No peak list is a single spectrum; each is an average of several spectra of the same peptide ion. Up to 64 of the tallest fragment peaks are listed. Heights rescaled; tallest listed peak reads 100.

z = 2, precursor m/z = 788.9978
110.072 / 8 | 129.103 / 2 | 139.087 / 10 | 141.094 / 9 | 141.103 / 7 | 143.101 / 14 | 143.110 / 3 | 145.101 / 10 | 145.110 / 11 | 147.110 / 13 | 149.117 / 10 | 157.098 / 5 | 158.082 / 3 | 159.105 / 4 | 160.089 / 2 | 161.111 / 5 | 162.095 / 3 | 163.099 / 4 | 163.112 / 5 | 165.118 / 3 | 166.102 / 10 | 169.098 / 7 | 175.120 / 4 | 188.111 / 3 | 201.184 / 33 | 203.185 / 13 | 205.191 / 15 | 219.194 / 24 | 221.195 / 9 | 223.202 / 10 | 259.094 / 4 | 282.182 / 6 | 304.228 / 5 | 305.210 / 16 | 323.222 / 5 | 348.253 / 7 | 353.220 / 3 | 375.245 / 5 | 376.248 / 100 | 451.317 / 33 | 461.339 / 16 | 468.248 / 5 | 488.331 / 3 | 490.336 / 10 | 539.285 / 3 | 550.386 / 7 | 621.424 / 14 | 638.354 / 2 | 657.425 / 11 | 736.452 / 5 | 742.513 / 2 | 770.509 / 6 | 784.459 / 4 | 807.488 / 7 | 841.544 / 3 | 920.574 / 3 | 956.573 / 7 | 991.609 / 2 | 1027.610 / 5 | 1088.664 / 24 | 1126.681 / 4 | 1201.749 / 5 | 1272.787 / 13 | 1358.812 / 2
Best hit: [iTRAQ8plex]-ALPAIADAVK[iTRAQ8plex] (99%)
Mods: an iTRAQ 8-plex tag on the N-terminus and an iTRAQ 8-plex tag on K10; Formula: C58[13C]14H125N17[15N]2O19; Matched intensity: 51%; Bond coverage: 9 of 9; Protein match: L-lactate dehydrogenase (lldD, P33232); Location: 289-298; Species: Escherichia coli
Peak labels: 141.103 is internal PA-CO, 169.098 is internal PA, 282.182 is internal LPA, 305.210 is whole tag, 348.253 is a1, 353.220 is internal PAIA, 376.248 is b1, 451.317 is y1, 461.339 is a2, 468.248 is internal PAIAD, 539.285 is internal PAIADA, 550.386 is y2, 621.424 is y3, 657.425 is b4, 736.452 is y4, 742.513 is a5, 770.509 is b5, 807.488 is y5, 841.544 is b6, 920.574 is y6, 956.573 is b7, 991.609 is y7, 1027.610 is b8, 1088.664 is y8, 1126.681 is b9, 1201.749 is y9

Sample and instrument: Derived from Escherichia coli. The spectra were recorded with HCD fragmentation.